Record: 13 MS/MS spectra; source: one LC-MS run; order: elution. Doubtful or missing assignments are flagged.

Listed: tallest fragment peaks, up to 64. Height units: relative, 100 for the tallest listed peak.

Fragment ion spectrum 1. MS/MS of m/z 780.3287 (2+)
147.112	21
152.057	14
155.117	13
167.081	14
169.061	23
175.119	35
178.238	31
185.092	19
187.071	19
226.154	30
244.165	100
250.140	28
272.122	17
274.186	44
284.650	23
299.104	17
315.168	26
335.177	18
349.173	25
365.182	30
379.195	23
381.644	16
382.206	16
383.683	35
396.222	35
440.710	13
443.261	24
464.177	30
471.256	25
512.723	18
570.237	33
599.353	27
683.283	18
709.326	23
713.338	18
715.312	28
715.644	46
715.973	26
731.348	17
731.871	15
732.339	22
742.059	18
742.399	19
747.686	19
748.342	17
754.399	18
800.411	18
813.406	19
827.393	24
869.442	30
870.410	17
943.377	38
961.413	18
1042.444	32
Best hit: EGETTVNTETSS(+79.97)PK
Posterior probability: 0.70
Could also be: EGETTVNTETS(+79.97)SPK (0.10); EGETTVNTET(+79.97)SSPK (0.05); anything else (0.15)
The fragments leave the site open.
Neutral mass: 1558.643 Da
Ion assignments for the first candidate: y1 at 147.11, b2-H2O at 169.06, b2 at 187.07, y2-H2O at 226.15, y2 at 244.17, int TVN at 315.17, y9-H2O²⁺ at 512.72, y8 at 943.38, b9 at 961.41, y9 at 1042.44

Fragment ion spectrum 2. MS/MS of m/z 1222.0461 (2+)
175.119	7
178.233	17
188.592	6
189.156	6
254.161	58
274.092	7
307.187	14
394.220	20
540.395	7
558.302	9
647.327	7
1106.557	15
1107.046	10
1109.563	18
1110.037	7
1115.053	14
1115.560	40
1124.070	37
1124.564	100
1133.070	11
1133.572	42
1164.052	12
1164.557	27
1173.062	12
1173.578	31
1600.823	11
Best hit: RPAS(+79.97)PSS(+79.97)PEHLPATPAESPAQR
Posterior probability: 0.60
Could also be: RPAS(+79.97)PS(+79.97)SPEHLPATPAESPAQR (0.25); anything else (0.15)
The fragments leave the site open.
Neutral mass: 2442.078 Da
Ion assignments for the first candidate: y1 at 175.12, b2 at 254.16, b3-H2O at 307.19, b4-H3PO4 at 394.22, y5 at 558.30, y11-H2O at 1106.56, y11 at 1124.56, parent-H3PO4²⁺ at 1173.06, y15 at 1600.82

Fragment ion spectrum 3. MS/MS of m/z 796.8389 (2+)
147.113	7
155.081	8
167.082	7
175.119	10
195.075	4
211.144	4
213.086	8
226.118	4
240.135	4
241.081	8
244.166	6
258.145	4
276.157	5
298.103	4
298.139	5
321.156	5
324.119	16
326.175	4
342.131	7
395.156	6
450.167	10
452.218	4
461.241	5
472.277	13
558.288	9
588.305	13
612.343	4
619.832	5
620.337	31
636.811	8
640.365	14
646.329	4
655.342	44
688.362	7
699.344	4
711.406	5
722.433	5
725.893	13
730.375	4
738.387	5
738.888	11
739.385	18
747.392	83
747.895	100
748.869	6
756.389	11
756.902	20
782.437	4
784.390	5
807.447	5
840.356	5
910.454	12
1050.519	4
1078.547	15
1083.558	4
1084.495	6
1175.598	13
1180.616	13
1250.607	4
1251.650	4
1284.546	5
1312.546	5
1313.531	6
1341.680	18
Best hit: LPS(+79.97)MGDQEPPGQEK
Posterior probability: 0.90
Could also be: none in contention
Precursor mass error: +2.7 ppm
Neutral mass: 1591.663 Da
Ion assignments: y1 at 147.11, b2 at 211.14, y2-H2O at 258.15, y2 at 276.16, y4 at 461.24, y5 at 558.29, y6 at 655.34, y7 at 784.39, b8-H3PO4 at 840.36, y10 at 1084.50, y12-H3PO4 at 1284.55

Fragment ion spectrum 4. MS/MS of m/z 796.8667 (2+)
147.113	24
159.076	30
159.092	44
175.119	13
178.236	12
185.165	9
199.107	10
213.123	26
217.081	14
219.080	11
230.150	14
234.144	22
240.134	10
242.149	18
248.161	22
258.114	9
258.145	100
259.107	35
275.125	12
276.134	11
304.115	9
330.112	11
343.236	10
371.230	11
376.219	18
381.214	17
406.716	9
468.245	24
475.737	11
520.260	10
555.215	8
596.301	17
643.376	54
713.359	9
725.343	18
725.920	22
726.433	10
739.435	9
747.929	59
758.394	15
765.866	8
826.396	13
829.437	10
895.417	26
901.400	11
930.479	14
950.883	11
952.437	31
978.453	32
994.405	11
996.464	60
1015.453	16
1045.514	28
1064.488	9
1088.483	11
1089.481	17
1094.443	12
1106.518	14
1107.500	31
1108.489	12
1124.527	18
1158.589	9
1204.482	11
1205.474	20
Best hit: TGVIQTS(+79.97)TEQSFSK
Posterior probability: 0.95
Could also be: none in contention
Precursor mass error: +3.6 ppm
Neutral mass: 1591.719 Da
Ion assignments: y1 at 147.11, b2 at 159.08, a3 at 230.15, y2 at 234.14, b3-H2O at 240.13, b3 at 258.15, a4 at 343.24, b4 at 371.23, y3 at 381.21, y4 at 468.25, y5 at 596.30, y6 at 725.34, y7 at 826.40, y8-H3PO4 at 895.42, y9-H3PO4 at 996.46, y9 at 1094.44, y10-H3PO4 at 1124.53, y10-H2O at 1204.48, y10-NH3 at 1205.47

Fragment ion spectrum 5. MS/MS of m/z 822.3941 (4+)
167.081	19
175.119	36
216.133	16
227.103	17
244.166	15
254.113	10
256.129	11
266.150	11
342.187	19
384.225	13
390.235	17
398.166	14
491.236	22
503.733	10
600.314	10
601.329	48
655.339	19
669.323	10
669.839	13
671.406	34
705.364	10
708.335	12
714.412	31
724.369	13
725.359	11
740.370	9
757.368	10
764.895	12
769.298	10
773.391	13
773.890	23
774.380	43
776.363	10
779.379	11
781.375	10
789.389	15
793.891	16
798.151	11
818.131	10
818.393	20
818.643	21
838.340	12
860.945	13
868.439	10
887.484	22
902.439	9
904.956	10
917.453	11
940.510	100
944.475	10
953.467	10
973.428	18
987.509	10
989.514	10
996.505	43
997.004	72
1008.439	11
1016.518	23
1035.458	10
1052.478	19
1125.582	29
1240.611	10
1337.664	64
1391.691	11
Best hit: QGRPSPTS(+79.97)PVKPSS(+79.97)PASKPDGQPELPLTDR
Posterior probability: 0.60
Could also be: QGRPSPTS(+79.97)PVKPS(+79.97)SPASKPDGQPELPLTDR (0.15); QGRPS(+79.97)PTSPVKPSS(+79.97)PASKPDGQPELPLTDR (0.05); anything else (0.20)
The fragments leave the site open.
Neutral mass: 3285.547 Da
Ion assignments for the first candidate: y1 at 175.12, int PAS at 256.13, b3 at 342.19, int PASK at 384.23, int PDGQ at 398.17, y5 at 601.33, y6 at 714.41, b7 at 724.37, parent-NH3⁴⁺ at 818.13, y16²⁺ at 860.95, y8 at 940.51, b10-H3PO4 at 989.51, y10 at 1125.58, y11 at 1240.61, y12 at 1337.66

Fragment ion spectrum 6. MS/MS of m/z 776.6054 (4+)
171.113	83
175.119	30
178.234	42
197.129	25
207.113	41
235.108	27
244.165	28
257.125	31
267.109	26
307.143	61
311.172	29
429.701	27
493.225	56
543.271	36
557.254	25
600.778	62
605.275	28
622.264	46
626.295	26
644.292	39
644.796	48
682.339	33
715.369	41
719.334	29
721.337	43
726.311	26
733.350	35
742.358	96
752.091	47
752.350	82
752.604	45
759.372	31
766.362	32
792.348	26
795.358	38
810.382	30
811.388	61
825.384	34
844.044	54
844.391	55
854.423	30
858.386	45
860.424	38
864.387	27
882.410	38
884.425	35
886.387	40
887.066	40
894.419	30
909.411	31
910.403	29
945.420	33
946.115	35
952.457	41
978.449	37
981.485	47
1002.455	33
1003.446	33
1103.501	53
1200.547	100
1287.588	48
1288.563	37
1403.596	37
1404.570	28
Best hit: VAGGASASSRHPSIET(+79.97)LDSPTGSHVEWC(+57.02)K
Posterior probability: 0.65
Could also be: VAGGASASSRHPS(+79.97)IETLDSPTGSHVEWC(+57.02)K (0.10); anything else (0.25)
The fragments leave the site open.
Neutral mass: 3102.392 Da
Ion assignments for the first candidate: b2 at 171.11, int AGGA at 257.13, y2 at 307.14, y6²⁺ at 429.70, y3 at 493.23, y10²⁺ at 600.78, y4 at 622.26, y11²⁺ at 644.29, y11²⁺ iso1 at 644.80, y5 at 721.34, y6 at 858.39, y15-H3PO4²⁺ at 864.39, y7 at 945.42, y27³⁺ at 978.45, b11 at 981.49, y8 at 1002.46, y9 at 1103.50, y10 at 1200.55, y11 at 1287.59

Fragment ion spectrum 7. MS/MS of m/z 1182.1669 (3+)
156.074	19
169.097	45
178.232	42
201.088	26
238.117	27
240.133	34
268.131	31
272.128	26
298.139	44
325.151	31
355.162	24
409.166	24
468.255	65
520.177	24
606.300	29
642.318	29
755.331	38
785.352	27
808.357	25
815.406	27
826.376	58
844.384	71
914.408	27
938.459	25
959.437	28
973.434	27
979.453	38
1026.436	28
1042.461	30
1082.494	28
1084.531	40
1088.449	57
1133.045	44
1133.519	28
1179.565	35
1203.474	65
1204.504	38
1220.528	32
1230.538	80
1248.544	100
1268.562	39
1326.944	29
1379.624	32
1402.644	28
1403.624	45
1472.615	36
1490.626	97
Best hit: GEGSSSLHASSFTPGTS(+79.97)PTSVSSLDEDSDSSPSHK
Posterior probability: 0.45
Could also be: GEGSSSLHASSFTPGTSPTS(+79.97)VSSLDEDSDSSPSHK (0.15); GEGSSSLHASSFTPGTSPT(+79.97)SVSSLDEDSDSSPSHK (0.10); GEGSSSLHASSFTPGT(+79.97)SPTSVSSLDEDSDSSPSHK (0.10); anything else (0.20)
The fragments leave the site open.
Neutral mass: 3543.479 Da
Ion assignments for the first candidate: y4 at 468.26, int PGTS(+79.97)P at 520.18, y6 at 642.32, b8 at 755.33, b9-H2O at 808.36, b9 at 826.38, y8 at 844.38, y10 at 1088.45, y11 at 1203.47, b13-H2O at 1230.54, b13 at 1248.54, b15 at 1402.64, y14-H2O at 1472.62, y14 at 1490.63

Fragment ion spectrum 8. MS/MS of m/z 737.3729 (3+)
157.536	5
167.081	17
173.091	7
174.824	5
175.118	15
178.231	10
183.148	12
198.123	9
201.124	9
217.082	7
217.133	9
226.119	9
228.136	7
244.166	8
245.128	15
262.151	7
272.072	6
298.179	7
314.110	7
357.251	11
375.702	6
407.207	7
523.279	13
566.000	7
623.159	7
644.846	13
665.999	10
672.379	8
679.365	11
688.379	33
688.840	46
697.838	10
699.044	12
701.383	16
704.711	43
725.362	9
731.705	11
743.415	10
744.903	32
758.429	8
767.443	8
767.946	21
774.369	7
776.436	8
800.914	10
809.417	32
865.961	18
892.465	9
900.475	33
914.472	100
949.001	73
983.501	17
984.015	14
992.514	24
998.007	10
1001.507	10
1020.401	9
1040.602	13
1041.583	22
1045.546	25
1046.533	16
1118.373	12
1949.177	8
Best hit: KSPS(+79.97)LESLSRPPSLGFGNTR
Posterior probability: 0.98
Could also be: none in contention
Precursor mass error: +3.4 ppm
Neutral mass: 2209.097 Da
Ion assignments: y1 at 175.12, b2-H2O at 198.12, int PSL at 298.18, y10²⁺ at 523.28, y12²⁺ at 644.85, y13²⁺ at 701.38, parent-H3PO4³⁺ at 704.71, parent-NH3³⁺ at 731.71, y14²⁺ at 744.90, y15-NH3²⁺ at 800.91, y15²⁺ at 809.42, y16²⁺ at 865.96, y17-H3PO4²⁺ at 900.48, y18-H3PO4²⁺ at 949.00, y19-H3PO4²⁺ at 992.51, y18²⁺ at 998.01, y10 at 1045.55

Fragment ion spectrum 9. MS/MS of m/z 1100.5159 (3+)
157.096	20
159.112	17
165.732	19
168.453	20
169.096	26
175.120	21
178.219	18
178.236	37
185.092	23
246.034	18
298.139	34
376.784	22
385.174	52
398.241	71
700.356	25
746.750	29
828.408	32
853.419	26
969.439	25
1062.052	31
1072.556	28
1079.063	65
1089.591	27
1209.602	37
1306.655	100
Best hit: DSLSVSSNDAS(+79.97)PPASVASLQPHMIGAQSSPGPK
Posterior probability: 0.30
Could also be: DSLSVSS(+79.97)NDASPPASVASLQPHMIGAQSSPGPK (0.10); DSLS(+79.97)VSSNDASPPASVASLQPHMIGAQSSPGPK (0.05); DSLSVS(+79.97)SNDASPPASVASLQPHMIGAQSSPGPK (0.05); anything else (0.50)
The fragments leave the site open.
Neutral mass: 3298.526 Da
Ion assignments for the first candidate: int SP-CO at 157.10, int PA at 169.10, int SP at 185.09, b3-H2O at 298.14, b4-H2O at 385.17, y4 at 398.24, y7 at 700.36, y9 at 828.41, y11 at 1072.56, y22²⁺ at 1079.06, y12 at 1209.60, y13 at 1306.66

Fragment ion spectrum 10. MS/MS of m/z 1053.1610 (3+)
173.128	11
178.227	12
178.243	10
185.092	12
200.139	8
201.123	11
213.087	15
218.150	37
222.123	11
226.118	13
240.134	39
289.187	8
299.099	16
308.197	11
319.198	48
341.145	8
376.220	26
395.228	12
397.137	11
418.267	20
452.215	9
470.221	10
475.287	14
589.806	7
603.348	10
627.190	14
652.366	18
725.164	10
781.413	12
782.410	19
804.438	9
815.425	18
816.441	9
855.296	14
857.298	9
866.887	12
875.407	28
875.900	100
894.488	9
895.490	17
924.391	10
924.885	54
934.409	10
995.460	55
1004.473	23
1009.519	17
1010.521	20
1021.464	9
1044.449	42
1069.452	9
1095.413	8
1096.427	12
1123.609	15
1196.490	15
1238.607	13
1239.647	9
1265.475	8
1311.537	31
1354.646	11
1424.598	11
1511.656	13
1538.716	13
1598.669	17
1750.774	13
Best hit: TVPSPPISPQALVEGENDEQSS(+79.97)PDQVSAAK
Posterior probability: 0.60
Could also be: TVPSPPISPQALVEGENDEQS(+79.97)SPDQVSAAK (0.25); anything else (0.15)
The fragments leave the site open.
Neutral mass: 3156.461 Da
Ion assignments for the first candidate: a2 at 173.13, y2-H2O at 200.14, b2 at 201.12, y2 at 218.15, y3 at 289.19, y4 at 376.22, y5 at 475.29, y6 at 603.35, y8 at 815.43, y10 at 1069.45

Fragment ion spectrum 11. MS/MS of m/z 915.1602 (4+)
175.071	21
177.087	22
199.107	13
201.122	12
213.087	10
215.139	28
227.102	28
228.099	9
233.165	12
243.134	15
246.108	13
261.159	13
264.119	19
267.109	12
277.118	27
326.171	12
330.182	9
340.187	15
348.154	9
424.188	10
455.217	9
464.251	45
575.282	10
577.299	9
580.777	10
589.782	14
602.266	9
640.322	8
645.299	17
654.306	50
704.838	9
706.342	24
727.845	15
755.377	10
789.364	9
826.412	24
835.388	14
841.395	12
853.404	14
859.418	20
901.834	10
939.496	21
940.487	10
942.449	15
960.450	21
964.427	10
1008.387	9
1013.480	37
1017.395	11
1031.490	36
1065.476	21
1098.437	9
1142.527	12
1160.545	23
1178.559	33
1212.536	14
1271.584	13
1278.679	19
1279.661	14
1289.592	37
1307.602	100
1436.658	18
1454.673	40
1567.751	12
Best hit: EHMM(+15.99)DGVTTRTFC(+57.02)GTPDY(+79.97)IAPEIIAYQPYGK
Posterior probability: 0.45
Could also be: EHM(+15.99)MDGVTTRTFC(+57.02)GTPDY(+79.97)IAPEIIAYQPYGK (0.40); anything else (0.15)
The fragments leave the site open.
Neutral mass: 3656.612 Da
Ion assignments for the first candidate: b2 at 267.11, y4 at 464.25, y5-NH3 at 575.28, y6 at 755.38, y7 at 826.41, y14²⁺ at 853.40, y8 at 939.50, b27³⁺ at 1065.48, b18²⁺ at 1098.44, y11 at 1278.68
Probably mixed in: ELTEEKETAFEFLSSA (2+, m/z 915.94): y2 at 177.09, b2 at 243.13, y3 at 264.12, b5 at 602.27, b8 at 960.45, b9 at 1031.49, b10 at 1178.56, b11 at 1307.60, b12 at 1454.67, b13 at 1567.75

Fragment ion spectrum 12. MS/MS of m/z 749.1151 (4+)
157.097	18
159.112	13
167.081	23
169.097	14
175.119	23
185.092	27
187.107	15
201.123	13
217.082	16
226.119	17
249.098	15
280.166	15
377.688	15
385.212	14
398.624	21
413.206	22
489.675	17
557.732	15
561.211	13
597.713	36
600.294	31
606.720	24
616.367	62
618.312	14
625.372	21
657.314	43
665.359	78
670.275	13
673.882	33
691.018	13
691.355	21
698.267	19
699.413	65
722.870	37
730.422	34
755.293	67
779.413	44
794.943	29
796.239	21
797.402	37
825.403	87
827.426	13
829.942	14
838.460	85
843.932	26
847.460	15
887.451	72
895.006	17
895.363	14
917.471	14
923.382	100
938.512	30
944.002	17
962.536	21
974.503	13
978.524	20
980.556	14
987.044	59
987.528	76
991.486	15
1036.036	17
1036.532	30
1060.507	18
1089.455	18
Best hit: MS(+79.97)RGSVGPAPSLSELDLRPPS(+79.97)PINLSR
Posterior probability: 0.50
Could also be: MSRGS(+79.97)VGPAPSLSELDLRPPS(+79.97)PINLSR (0.50)
The fragments leave the site open.
Neutral mass: 2992.431 Da
Ion assignments for the first candidate: int VG at 157.10, int SV-CO at 159.11, int PS-H2O at 167.08, int PA at 169.10, y1 at 175.12, int PS at 185.09, int SV at 187.11, int SL at 201.12, int SE at 217.08, int GPA at 226.12, b8-H3PO4²⁺ at 377.69, b9-H3PO4²⁺ at 413.21, b6-H3PO4 at 600.29, y11-H3PO4²⁺ at 616.37, b7-H3PO4 at 657.31, y11²⁺ at 665.36, a6 at 670.28, y12-H3PO4²⁺ at 673.88, y18³⁺ at 691.02, y18³⁺ iso1 at 691.36, b6 at 698.27, y6 at 699.41, y12²⁺ at 722.87, y13-H3PO4²⁺ at 730.42, b7 at 755.29, y13²⁺ at 779.41, y14-H3PO4²⁺ at 794.94, b9-H3PO4 at 825.40, y15-H3PO4²⁺ at 838.46, y14²⁺ at 843.93, y15²⁺ at 887.45, y16-H3PO4²⁺ at 895.01, b9 at 923.38, y17-H3PO4²⁺ at 938.51, y16²⁺ at 944.00, y9-H3PO4 at 962.54, y18-H3PO4²⁺ at 987.04, y18²⁺ at 1036.04, y18²⁺ iso1 at 1036.53, y9 at 1060.51, b11-H2O at 1089.46

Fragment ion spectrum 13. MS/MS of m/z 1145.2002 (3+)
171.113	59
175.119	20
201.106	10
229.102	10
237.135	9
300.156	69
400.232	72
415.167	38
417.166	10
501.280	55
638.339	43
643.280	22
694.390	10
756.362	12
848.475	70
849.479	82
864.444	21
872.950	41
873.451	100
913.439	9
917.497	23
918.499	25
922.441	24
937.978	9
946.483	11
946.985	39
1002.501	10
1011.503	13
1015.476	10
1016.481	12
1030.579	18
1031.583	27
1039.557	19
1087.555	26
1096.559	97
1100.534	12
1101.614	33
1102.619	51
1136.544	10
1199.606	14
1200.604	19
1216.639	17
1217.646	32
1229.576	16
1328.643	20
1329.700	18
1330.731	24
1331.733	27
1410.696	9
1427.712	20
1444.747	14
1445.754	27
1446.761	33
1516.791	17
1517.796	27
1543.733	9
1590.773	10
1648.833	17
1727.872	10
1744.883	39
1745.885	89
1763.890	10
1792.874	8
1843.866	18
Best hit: no reliable match
Neutral mass: 3432.579 Da
Part of the spectrum fits: WGEAGAEYVVESTGVFTTMEK (2+, m/z 1146.03): y6 at 756.36, y10 at 1100.53, y11 at 1229.58, y12 at 1328.64, y13 at 1427.71, y14 at 1590.77

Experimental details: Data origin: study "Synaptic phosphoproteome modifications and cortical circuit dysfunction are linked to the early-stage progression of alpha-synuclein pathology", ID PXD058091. Sample organism: Mus musculus. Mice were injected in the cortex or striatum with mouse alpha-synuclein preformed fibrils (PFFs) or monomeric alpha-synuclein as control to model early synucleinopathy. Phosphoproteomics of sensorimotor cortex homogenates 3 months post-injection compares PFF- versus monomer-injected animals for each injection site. Recorded for this sample: strain: C57; material: sensorimotor cortex homogenate; treatment: alpha-synuclein preformed fibrils; time: 3 months post-injection; extract: phosphopeptide enrichment (PolyMAC). Proteins were digested with trypsin. Which instrument and fragmentation? Orbitrap Fusion Lumos and HCD.